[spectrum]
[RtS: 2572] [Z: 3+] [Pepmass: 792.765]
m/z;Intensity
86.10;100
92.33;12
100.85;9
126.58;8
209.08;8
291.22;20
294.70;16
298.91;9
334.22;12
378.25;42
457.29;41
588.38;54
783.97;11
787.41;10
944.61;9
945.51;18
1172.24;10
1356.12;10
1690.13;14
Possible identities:
1. [+144.1021]-ALQPIYDLLENC[+57.0215]DVPISK[+144.1021]: fairly confident, 90%
Modified residues: an iTRAQ 4-plex tag on the N-terminus, carbamidomethylation on C12 and an iTRAQ 4-plex tag on K18
Formula: C101[13C]6H174N24[15N]2O32S
Calculated mass: 2375.2650 Da
Explained intensity: 70%
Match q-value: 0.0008
Order not shown by the fragments: A1-Q3, P4-D7, L8-V14, P15-I16
Fragment assignments: y1+ 291.22, y2+ 378.25, y4+ 588.38, y4++ 294.70, b3+ 457.29, b7+ 945.51, L/I immonium 86.10

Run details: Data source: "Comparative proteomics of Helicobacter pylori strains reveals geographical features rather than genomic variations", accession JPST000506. Sample conditions: organism: Helicobacter pylori. Digested with trypsin.